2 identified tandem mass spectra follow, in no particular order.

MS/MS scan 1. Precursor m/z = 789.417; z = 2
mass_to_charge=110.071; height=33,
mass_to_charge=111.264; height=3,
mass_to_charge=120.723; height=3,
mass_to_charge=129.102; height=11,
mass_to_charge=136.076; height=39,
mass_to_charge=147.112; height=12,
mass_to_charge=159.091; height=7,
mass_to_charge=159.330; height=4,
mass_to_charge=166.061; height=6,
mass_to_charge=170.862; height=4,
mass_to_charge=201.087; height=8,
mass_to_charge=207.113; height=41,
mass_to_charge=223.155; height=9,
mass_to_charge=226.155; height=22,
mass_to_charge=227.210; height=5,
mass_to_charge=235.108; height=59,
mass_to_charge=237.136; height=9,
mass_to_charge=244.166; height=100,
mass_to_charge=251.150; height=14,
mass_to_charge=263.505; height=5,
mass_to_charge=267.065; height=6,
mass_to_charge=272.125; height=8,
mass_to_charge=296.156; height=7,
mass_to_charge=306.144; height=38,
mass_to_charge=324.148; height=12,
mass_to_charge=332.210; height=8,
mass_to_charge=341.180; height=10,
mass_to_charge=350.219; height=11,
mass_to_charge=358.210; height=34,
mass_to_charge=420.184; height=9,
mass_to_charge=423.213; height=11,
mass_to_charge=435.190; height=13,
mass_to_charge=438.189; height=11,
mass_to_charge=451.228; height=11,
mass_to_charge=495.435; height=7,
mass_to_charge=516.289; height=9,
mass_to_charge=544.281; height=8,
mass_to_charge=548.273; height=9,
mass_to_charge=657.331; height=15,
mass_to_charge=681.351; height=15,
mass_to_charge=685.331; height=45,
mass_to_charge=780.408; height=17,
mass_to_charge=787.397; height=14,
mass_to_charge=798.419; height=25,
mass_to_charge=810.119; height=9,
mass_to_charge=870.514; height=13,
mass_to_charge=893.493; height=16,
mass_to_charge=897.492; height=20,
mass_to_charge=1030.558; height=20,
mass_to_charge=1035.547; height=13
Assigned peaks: 244.166 y2; 235.108 b2; 685.331 b6; 207.113 a2; 136.076 imm Y; 306.144 b3; 358.210 y3; 110.071 imm H; 798.419 b7; 226.155 y2-H2O; 1030.558 y8; 897.492 b8; 780.408 y6; 893.493 y7; 681.351 y5; 251.150 int. LH; 435.190 b4; 147.112 y1; 324.148 int. HW; 350.219 int. HLV; 451.228 int. AELH; 438.189 int. HWN; 129.102 y1-H2O; 423.213 int. VHW; 341.180 y3-NH3; 548.273 b5; 237.136 int. VH; 223.155 int. LH-CO; 201.087 int. AE; 544.281 y4; 272.125 int. AAE; 159.091 imm W
Call: YAAELHLVHWNPK
Probability: 99%
Modifications: none
Calculated monoisotopic mass: 1576.8150 Da
Explained intensity: 84%
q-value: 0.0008

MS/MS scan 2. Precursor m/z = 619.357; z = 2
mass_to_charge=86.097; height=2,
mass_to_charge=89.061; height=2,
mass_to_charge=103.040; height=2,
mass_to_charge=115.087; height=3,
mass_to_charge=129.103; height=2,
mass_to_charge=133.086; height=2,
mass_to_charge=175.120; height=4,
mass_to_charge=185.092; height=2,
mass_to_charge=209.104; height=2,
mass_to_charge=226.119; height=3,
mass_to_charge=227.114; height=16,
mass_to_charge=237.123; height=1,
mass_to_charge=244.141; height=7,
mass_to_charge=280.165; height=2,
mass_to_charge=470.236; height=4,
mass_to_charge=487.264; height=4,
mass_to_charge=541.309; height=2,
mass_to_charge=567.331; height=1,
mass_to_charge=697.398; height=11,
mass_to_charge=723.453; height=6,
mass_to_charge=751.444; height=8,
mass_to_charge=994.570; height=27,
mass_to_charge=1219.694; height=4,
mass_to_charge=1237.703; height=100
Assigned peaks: 1237.703 parent; 994.570 y9; 227.114 b2-NH3; 697.398 y6; 751.444 b7; 244.141 b2; 723.453 a7; 175.120 y1; 470.236 y4-NH3; 487.264 y4; 86.097 imm L/I; 541.309 b5; 567.331 y10-NH3(2+)
Call: SRPSLPLPQSR
Probability: 90%
Modifications: none
Calculated monoisotopic mass: 1236.6939 Da
Explained intensity: 89%
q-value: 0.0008

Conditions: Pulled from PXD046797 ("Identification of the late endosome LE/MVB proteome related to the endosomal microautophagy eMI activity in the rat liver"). Organism of origin: Rattus norvegicus. Liver subcellular fractions isolated by density gradient centrifugation; NP-40 solubilisation; co-immunoprecipitation with anti-Hsc70 or isotype IgG on protein A/G agarose; in-solution trypsin digestion; nanoLC-MS/MS on Q Exactive. Experimental condition: material: liver subcellular fraction; extract: co-immunoprecipitation. Proteins were digested with trypsin.